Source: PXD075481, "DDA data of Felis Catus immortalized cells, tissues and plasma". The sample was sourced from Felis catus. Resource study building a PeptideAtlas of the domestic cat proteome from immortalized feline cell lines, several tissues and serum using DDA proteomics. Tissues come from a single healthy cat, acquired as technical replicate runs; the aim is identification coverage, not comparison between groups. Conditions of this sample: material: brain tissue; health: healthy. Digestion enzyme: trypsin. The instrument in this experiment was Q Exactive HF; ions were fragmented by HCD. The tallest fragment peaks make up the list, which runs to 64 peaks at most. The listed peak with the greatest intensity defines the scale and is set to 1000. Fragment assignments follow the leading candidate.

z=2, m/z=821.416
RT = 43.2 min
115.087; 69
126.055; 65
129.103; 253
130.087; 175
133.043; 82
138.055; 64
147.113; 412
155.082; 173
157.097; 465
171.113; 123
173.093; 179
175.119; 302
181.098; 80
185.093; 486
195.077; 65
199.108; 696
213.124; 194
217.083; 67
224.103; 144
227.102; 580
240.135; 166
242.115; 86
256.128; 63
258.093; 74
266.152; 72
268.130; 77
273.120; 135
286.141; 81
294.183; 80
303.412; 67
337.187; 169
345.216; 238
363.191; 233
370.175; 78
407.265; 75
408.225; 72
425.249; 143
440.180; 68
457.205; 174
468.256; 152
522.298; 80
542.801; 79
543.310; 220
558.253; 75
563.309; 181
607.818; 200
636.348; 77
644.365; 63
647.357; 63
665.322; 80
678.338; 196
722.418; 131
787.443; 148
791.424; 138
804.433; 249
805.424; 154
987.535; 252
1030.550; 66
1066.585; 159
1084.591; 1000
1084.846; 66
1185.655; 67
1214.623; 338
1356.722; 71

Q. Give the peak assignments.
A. 129.103 -> y1-H2O+ | 130.087 -> y1-NH3+ | 147.113 -> y1+ | 157.097 -> a2+ | 185.093 -> b2+ | 256.128 -> PTG internal | 268.130 -> b3-H2O+ | 273.120 -> TGN internal | 286.141 -> b3+ | 294.183 -> PPV internal | 363.191 -> y3+ | 370.175 -> PTGN internal | 407.265 -> PPVI internal | 440.180 -> b5-NH3+ | 457.205 -> b5+ | 522.298 -> PPVID internal | 542.801 -> y10++ | 558.253 -> b6+ | 563.309 -> y5+ | 678.338 -> y6+ | 791.424 -> y7+ | 987.535 -> y9+ | 1066.585 -> y10-H2O+ | 1084.591 -> y10+ | 1185.655 -> y11+ | 1356.722 -> y13+

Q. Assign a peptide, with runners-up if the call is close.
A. SPTGNTPPVIDTVSEK - 99%

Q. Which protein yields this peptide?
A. APC regulator of WNT signaling pathway (APC, A0ABI7Z2P2), residues 2694 to 2709.